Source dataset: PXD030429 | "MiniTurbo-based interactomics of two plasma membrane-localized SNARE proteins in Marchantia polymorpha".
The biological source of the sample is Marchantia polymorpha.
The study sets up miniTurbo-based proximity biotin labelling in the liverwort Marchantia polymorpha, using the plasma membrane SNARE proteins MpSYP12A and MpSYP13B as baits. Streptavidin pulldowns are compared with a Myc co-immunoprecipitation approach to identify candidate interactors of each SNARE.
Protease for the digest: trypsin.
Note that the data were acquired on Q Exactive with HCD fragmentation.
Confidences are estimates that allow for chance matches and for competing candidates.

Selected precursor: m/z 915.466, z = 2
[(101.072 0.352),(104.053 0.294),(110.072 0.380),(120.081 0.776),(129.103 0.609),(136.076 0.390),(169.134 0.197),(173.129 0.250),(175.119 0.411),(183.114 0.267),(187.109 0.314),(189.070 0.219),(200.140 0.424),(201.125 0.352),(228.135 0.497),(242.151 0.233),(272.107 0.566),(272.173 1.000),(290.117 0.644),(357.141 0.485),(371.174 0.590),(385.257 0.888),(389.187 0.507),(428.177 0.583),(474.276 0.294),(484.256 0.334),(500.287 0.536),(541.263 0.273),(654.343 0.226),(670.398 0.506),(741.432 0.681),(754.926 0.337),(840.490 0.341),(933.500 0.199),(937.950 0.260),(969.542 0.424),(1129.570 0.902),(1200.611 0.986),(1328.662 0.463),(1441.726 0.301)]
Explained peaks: 175.12 y1 +R, 272.17 y2 +P, 385.26 y3 +I, 500.29 y4 +D, 670.40 y6 +GI, 741.43 y7 +A, 840.49 y8 +V, 969.54 y9 +E, 1129.57 y10 +C[+57.0215], 1200.61 y11 +A, 1328.66 y12 +Q, 189.07 b2 +GM, 290.12 b3 +T, 389.19 b4 +V, 272.11 b3-H2O, 371.17 b4-H2O, 484.26 b5-H2O, 173.13 int. TV-CO, 183.11 int. TV-H2O, 201.13 int. TV, 228.14 int. VAG, 242.15 int. LQ, 101.07 Imm-Q, 104.05 Imm-M
Possible identities: {"GMTVLQAC[+57.0215]EVAGIDIPR": "99%"}
PTMs: carbamidomethylation on C8 | Formula: C77H132N22O25S2 | Theoretical neutral mass: 1828.9175 Da | Intensity explained: 67% | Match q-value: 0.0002 | Species: Marchantia polymorpha